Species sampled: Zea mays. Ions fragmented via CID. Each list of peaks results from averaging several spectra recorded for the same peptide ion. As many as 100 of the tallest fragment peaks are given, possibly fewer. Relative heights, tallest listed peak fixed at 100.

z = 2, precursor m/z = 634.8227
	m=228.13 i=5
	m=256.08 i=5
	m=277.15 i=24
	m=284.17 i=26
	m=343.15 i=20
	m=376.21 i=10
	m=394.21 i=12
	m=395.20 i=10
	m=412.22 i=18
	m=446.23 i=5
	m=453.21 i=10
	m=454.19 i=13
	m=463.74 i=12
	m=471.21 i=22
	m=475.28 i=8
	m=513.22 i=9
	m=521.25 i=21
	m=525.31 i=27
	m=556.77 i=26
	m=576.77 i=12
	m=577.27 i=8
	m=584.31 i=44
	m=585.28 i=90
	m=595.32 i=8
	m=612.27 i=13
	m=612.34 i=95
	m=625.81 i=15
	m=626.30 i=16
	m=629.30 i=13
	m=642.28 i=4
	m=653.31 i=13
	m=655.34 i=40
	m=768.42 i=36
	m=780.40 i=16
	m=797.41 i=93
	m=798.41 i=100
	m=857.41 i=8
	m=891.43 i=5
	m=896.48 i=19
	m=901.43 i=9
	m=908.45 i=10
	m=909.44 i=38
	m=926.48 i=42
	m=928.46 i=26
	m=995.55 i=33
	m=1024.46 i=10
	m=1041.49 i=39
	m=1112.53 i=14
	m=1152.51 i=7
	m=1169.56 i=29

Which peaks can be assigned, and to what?
284.17 → y2 +HK
412.22 → y3 +Q
525.31 → y4 +L
612.34 → y5 +S
798.41 → y6 +W
926.48 → y7 +Q
463.74 → y7^2
1041.49 → y8 +D
521.25 → y8^2
1112.53 → y9 +A
556.77 → y9^2
1169.56 → y10 +G
585.28 → y10^2
228.13 → b3 +VGA
343.15 → b4 +D
471.21 → b5 +Q
857.41 → b8 +WSL
394.21 → y3-H2O
395.20 → y3-NH3
780.40 → y6-H2O
908.45 → y7-H2O
909.44 → y7-NH3
1024.46 → y8-NH3
1152.51 → y10-NH3
576.77 → y10-NH3^2
453.21 → b5-H2O
454.19 → b5-NH3
625.81 → parent-H2O^2
626.30 → parent-NH3^2
577.27 → y10-NH3^2 M+1

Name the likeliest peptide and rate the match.
#1 VGADQWSLQHK (0.99)

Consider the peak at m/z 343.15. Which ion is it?
The ion b4 gives the peak at m/z 343.15; it corresponds to the first 4 residues (VGAD), charge 1+.

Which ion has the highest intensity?
It is y6 at m/z 798.41: the last 6 residues (WSLQHK), charge 1+.

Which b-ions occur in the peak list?
b3, b4, b5 and b8.